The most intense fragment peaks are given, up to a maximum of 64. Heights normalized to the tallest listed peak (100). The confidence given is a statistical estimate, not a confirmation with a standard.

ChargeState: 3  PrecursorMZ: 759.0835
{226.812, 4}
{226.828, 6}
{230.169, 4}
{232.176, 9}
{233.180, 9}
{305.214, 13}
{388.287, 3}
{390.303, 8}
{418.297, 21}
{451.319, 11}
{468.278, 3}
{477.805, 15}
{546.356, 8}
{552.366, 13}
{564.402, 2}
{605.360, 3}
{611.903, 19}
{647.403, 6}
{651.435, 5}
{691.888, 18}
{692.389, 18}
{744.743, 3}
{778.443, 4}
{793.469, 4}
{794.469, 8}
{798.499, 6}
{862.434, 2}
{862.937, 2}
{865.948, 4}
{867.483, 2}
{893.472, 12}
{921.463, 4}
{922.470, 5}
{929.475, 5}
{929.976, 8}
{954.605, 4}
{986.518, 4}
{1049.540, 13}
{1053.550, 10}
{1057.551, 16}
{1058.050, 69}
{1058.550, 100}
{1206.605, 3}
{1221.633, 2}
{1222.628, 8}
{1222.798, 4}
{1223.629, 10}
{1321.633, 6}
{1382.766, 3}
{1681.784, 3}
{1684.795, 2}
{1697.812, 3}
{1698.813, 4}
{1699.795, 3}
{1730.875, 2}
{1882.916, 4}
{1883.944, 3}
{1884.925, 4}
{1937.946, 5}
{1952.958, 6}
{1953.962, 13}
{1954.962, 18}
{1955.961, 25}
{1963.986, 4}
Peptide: (tmtpro)-IQTMDNQADRFVTK(tmtpro) - almost certain, 99%
Molecular formula: C86[13C]14H165N23[15N]4O30S | Monoisotopic mass: 2274.2287 Da | Precursor mass error: -0.0 ppm | Explained intensity: 31% | Bond coverage: 11 of 13 | Measured neutral mass: 2274.229 Da
Peak annotations:
{226.812, 4} [?]
{226.828, 6} [?]
{230.169, 4} [?]
{232.176, 9} [?]
{233.180, 9} [?]
{305.214, 13} [tag ion]
{388.287, 3} [?]
{390.303, 8} [a_1]
{418.297, 21} [b_1]
{451.319, 11} [y_1]
{468.278, 3} [?]
{477.805, 15} [y_5^2]
{546.356, 8} [b_2]
{552.366, 13} [y_2]
{564.402, 2} [?]
{605.360, 3} [?]
{611.903, 19} [?]
{647.403, 6} [b_3]
{651.435, 5} [y_3]
{691.888, 18} [y_9^2]
{692.389, 18} [y_9^2 iso1]
{744.743, 3} [?]
{778.443, 4} [b_4]
{793.469, 4} [?]
{794.469, 8} [?]
{798.499, 6} [y_4]
{862.434, 2} [b_12^2]
{862.937, 2} [b_12^2 iso1]
{865.948, 4} [?]
{867.483, 2} [?]
{893.472, 12} [b_5]
{921.463, 4} [?]
{922.470, 5} [?]
{929.475, 5} [y_13^2]
{929.976, 8} [y_13^2 iso1]
{954.605, 4} [y_5]
{986.518, 4} [?]
{1049.540, 13} [?]
{1053.550, 10} [?]
{1057.551, 16} [?]
{1058.050, 69} [?]
{1058.550, 100} [?]
{1206.605, 3} [b_8]
{1221.633, 2} [?]
{1222.628, 8} [?]
{1222.798, 4} [?]
{1223.629, 10} [?]
{1321.633, 6} [b_9]
{1382.766, 3} [y_9]
{1681.784, 3} [?]
{1684.795, 2} [?]
{1697.812, 3} [?]
{1698.813, 4} [?]
{1699.795, 3} [?]
{1730.875, 2} [?]
{1882.916, 4} [?]
{1883.944, 3} [?]
{1884.925, 4} [?]
{1937.946, 5} [?]
{1952.958, 6} [?]
{1953.962, 13} [?]
{1954.962, 18} [?]
{1955.961, 25} [?]
{1963.986, 4} [?]

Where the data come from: Protease: trypsin. For these measurements the instrument was Orbitrap Fusion Lumos.